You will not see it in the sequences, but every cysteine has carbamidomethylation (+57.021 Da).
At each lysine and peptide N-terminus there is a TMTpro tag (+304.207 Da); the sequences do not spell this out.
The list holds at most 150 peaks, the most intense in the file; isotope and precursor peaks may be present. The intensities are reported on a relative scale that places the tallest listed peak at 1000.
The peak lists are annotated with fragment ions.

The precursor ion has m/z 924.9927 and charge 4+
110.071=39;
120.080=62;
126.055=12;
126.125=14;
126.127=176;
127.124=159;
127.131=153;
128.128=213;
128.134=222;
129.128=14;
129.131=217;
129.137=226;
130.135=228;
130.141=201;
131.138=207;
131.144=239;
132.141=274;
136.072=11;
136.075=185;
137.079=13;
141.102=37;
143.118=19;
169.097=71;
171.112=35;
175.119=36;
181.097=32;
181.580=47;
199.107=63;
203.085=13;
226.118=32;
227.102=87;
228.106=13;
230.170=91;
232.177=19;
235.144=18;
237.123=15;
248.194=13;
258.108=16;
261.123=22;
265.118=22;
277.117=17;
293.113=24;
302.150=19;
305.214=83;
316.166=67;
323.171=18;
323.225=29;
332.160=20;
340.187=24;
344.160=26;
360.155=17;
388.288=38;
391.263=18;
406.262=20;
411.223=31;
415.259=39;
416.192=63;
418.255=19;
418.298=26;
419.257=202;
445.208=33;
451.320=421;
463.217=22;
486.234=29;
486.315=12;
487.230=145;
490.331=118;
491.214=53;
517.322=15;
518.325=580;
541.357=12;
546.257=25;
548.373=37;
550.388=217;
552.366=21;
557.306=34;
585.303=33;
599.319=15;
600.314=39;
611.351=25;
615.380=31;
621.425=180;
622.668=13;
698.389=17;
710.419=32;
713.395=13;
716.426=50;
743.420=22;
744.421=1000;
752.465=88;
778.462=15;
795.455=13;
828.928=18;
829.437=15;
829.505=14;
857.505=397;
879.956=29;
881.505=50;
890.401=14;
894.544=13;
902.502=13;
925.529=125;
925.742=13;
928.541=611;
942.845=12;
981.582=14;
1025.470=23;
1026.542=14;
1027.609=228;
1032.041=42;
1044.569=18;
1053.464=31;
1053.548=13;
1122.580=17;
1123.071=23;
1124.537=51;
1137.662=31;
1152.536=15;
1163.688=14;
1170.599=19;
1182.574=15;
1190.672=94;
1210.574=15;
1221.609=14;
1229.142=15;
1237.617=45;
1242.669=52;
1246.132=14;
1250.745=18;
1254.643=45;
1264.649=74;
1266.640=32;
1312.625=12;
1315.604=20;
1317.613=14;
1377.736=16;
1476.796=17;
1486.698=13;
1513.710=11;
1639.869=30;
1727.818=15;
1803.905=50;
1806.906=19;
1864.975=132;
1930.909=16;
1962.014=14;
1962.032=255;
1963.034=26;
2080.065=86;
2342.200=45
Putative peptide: no reliable match
Observed mass: 3695.942 Da

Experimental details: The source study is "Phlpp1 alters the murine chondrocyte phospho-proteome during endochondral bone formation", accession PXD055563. The sample was obtained from Mus musculus. Sample conditions: material: chondrocytes; extract: total protein (unenriched); fraction: 08. Cleaved with trypsin. Recorded on Orbitrap Fusion Lumos.